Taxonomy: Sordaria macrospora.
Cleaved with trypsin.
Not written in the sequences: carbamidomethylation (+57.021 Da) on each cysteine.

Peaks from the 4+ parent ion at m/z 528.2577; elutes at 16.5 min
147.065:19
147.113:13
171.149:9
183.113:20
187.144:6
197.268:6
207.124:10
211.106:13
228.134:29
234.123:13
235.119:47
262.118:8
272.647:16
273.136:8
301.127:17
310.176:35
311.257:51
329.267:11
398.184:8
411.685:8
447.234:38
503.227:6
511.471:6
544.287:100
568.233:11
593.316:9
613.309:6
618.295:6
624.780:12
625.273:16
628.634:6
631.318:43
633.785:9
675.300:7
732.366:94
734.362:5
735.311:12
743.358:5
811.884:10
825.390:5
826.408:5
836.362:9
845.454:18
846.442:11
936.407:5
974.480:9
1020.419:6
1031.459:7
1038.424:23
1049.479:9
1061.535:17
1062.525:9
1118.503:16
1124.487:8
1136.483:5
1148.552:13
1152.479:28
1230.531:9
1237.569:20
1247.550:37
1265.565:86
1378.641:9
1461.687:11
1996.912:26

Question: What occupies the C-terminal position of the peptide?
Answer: Lysine (K)

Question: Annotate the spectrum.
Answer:
- 544.287: y(4)
- 732.366: y(6)
- 1265.565: b(11)
- 235.119: internal-PH
- 631.318: y(5)
- 447.234: y(3)
- 1247.550: b(11)-H2O
- 310.176: y(2)
- 228.134: b(2)
- 1996.912: y(17)
- 1237.569: a(11)
- 845.454: y(7)
- 301.127: internal-HY
- 1061.535: y(9)
- 272.647: y(4)(2+)
- 1118.503: b(10)-H2O
- 211.106: b(2)-NH3
- 147.113: y(1)
- 234.123: internal-NF-CO
- 1148.552: y(10)
- 624.780: b(11)-NH3(2+)
- 1461.687: b(13)-H2O
- 207.124: internal-PH-CO
- 1378.641: b(12)
- 1049.479: b(9)
- 974.480: y(8)
- 398.184: internal-PHY
- 262.118: internal-NF
- 273.136: internal-HY-CO
- 613.309: y(5)-H2O
- 825.390: b(7)

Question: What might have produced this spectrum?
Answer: LNFNHAQHSSEITSPHYK (confident, 99%)

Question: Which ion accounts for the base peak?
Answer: It is y(4) at m/z 544.287: the last 4 residues (PHYK), charge 1+.

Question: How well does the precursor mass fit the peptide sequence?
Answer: A theoretical m/z of 528.2580 puts the error at -0.5 ppm.